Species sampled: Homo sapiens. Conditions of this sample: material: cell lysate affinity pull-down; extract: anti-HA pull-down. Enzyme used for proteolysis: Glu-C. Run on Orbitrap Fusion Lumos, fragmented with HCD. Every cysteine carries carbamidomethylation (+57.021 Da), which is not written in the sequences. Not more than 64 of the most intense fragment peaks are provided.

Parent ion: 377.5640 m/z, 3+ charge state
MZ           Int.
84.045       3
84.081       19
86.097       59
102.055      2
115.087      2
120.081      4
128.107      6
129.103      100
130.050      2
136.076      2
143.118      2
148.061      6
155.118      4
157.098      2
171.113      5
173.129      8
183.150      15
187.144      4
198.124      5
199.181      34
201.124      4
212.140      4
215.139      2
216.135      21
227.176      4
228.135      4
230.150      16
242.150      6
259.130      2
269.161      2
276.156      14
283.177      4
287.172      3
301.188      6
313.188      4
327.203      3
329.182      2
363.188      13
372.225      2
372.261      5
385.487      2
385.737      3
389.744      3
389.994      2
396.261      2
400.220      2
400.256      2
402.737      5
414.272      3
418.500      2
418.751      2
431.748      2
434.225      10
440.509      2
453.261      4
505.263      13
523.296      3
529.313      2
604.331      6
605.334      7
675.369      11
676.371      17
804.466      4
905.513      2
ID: LITKAVAASKE [99%]
Backbone bonds with an ion: 8 of 10 | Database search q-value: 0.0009 | Order not shown by the fragments: T3-K4
Ions assigned: 148.061 -> y1, 276.156 -> y2, 363.188 -> y3, 434.225 -> y4, 505.263 -> y5, 604.331 -> y6, 675.369 -> y7, 227.176 -> b2, 130.050 -> y1-H2O, 259.130 -> y2-NH3, 329.182 -> y7-H2O²⁺, 199.181 -> a2, 242.150 -> int AVA, 269.161 -> int ASK-H2O, 283.177 -> int TKA-H2O, 287.172 -> int ASK, 301.188 -> int TKA, 313.188 -> int AVAA, 400.256 -> int TKAV, 414.272 -> int ITKA, 84.045 -> immonium E-H2O, 84.081 -> immonium K-NH3, 86.097 -> immonium L/I, 102.055 -> immonium E